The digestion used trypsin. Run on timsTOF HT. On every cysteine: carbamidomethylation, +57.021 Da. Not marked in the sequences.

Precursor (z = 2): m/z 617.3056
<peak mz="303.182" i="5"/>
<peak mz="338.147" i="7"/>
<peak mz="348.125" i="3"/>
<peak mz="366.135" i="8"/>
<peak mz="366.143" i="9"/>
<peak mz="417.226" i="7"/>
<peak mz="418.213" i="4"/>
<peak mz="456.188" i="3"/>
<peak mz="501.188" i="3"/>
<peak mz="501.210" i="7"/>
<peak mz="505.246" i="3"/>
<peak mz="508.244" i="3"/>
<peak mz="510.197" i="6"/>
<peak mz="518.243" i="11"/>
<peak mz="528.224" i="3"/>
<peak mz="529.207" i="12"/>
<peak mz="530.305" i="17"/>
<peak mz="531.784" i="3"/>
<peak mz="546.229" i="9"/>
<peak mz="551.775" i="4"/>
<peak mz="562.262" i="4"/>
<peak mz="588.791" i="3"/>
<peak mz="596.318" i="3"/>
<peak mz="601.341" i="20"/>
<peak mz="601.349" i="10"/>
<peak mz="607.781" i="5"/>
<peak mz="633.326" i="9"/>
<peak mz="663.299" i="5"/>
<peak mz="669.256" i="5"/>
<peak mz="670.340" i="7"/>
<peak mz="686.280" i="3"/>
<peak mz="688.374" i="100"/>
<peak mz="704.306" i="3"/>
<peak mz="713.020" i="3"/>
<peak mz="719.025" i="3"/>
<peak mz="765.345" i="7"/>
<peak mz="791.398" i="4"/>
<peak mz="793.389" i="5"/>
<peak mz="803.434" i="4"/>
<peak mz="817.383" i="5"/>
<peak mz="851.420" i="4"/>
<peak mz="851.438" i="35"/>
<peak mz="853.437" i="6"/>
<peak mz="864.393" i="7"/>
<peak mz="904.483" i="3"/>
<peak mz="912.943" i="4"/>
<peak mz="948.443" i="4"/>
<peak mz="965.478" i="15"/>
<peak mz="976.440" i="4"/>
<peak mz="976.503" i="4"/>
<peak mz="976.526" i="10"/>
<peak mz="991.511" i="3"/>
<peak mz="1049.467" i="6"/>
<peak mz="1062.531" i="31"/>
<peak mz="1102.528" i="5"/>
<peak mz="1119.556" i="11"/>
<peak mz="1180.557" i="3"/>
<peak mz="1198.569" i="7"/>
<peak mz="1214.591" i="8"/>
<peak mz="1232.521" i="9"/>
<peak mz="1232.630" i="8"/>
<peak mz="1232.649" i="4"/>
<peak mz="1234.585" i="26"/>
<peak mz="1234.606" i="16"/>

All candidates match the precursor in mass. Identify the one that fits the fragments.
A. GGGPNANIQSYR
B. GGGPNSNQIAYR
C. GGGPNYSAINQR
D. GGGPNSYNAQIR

Choice C, GGGPNYSAINQR.

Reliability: 99%
Peak annotations:
303.182 y2
366.143 b5-NH3
417.226 y3
528.224 b6-H2O
529.207 b6-NH3
530.305 y4
546.229 b6
551.775 y10-NH3^2
588.791 y11^2
601.341 y5
688.374 y6
704.306 b8
817.383 b9
851.438 y7
948.443 y8-NH3
965.478 y8
1062.531 y9
1102.528 y10-NH3
1119.556 y10